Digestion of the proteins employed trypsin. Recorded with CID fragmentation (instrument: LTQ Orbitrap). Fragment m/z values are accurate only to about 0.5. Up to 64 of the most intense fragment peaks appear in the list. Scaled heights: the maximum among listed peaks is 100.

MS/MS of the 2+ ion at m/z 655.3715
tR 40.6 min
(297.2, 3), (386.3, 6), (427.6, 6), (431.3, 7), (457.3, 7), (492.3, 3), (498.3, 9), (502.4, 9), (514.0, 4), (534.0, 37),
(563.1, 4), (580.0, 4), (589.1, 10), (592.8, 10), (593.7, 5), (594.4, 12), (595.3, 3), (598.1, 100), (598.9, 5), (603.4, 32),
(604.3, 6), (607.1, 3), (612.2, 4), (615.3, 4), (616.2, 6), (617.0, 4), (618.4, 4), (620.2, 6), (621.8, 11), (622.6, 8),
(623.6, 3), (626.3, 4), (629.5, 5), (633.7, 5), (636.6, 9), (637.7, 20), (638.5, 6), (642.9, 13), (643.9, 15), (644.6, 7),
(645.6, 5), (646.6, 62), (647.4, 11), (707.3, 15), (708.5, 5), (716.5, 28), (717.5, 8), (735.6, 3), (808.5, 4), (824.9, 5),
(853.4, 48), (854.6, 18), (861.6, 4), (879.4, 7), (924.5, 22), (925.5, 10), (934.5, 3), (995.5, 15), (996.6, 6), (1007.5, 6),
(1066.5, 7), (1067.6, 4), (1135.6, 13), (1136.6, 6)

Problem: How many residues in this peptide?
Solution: Its length is 13 residues.

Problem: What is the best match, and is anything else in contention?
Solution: {"DKAAAHLTAGAKR": "secure"}

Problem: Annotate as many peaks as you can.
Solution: 297.2 (b3-H2O); 386.3 (b4); 431.3 (y4); 457.3 (b5); 498.3 (y10(2+)); 502.4 (y5); 534.0 (y11(2+)); 594.4 (b6); 595.3 (b6 M+1); 598.1 (y12(2+)); 603.4 (y6); 604.3 (y6 M+1); 646.6 (precursor-H2O(2+)); 707.3 (b7); 708.5 (b7 M+1); 716.5 (y7); 717.5 (y7 M+1); 808.5 (b8); 853.4 (y8); 854.6 (y8 M+1); 879.4 (b9); 924.5 (y9); 925.5 (y9 M+1); 995.5 (y10); 996.6 (y10 M+1); 1007.5 (b11); 1066.5 (y11); 1067.6 (y11 M+1); 1135.6 (b12); 1136.6 (b12 M+1)